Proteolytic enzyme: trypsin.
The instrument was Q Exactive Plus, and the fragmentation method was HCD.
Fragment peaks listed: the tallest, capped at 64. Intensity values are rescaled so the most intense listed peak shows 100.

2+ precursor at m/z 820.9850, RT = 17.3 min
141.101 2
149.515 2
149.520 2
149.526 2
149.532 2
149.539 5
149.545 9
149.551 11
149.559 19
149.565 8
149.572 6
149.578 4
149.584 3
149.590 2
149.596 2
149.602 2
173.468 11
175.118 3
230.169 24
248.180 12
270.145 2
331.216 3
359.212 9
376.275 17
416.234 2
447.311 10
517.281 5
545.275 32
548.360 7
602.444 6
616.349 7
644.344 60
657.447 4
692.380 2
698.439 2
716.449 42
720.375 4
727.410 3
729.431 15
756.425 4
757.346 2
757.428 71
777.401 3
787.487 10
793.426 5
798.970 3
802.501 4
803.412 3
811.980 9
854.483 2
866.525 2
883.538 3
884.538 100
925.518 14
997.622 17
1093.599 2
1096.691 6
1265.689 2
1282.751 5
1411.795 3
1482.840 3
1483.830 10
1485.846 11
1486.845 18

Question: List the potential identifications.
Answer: (+229.16)-EGEVIPAPATAK(+229.16), probability 99%

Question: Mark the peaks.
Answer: y7 (884.538), b5 (757.428), b4 (644.344), y5 (716.449), b3 (545.275), cleaved tag (230.169), y8 (997.622), y1 (376.275), a5 (729.431), b7 (925.518), y2 (447.311), y6 (787.487), b1 (359.212), parent-H2O++ (811.980), a4 (616.349), y3 (548.360), y9 (1096.691), a3 (517.281), y11 (1282.751), a1 (331.216), b9 (1093.599), b6 (854.483), b11 (1265.689), internal-PAT (270.145), y7-H2O (866.525), b2 (416.234), y5-H2O (698.439)

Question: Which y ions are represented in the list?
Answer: y1, y2, y3, y5, y6, y7, y8, y9 and y11.

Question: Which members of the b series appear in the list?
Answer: b1, b2, b3, b4, b5, b6, b7, b9 and b11.

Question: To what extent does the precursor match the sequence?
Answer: Calculation gives m/z 820.9848, hence an error of +0.2 ppm.

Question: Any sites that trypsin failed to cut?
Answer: There are none.